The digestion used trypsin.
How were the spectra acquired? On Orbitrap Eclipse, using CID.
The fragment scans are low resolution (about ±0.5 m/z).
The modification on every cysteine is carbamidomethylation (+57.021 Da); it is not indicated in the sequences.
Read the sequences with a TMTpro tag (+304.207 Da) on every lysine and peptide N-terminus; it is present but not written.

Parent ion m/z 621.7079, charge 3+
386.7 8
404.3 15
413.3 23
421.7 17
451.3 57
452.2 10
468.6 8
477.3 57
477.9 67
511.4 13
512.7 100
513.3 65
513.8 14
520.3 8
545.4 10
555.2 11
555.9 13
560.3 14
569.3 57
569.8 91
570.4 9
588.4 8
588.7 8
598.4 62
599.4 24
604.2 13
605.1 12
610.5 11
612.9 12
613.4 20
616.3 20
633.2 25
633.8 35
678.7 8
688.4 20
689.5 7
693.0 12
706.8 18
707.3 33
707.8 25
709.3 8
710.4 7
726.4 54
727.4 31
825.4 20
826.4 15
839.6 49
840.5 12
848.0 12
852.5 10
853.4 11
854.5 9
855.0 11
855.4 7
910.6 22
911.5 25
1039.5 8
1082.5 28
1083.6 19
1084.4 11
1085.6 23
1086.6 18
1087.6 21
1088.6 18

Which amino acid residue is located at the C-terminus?
Lysine, K.

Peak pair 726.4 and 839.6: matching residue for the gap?
That is a gap of 113.2, so it matches leucine or isoleucine (L/I) (residue mass 113.1).

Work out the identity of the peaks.
b7^2	512.7
b8^2	569.8
y2	598.4
b6^2	477.3
y1	451.3
y3	726.4
y4	839.6
b9^2	633.8
b10^2	707.3
y3 isotope	727.4
y2 isotope	599.4
b5^2	413.3
y5	910.6
b4	688.4
y4 isotope	840.5
y1 isotope	452.2
y6^2	520.3
y7^2	588.4
b4 isotope	689.5

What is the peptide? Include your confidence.
AIAQHQAIQFK
Confidence in the match: 0.99

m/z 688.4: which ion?
The signal at m/z 688.4 corresponds to b4, namely the first 4 residues (AIAQ), charge 1+.

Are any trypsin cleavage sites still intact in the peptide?
None present.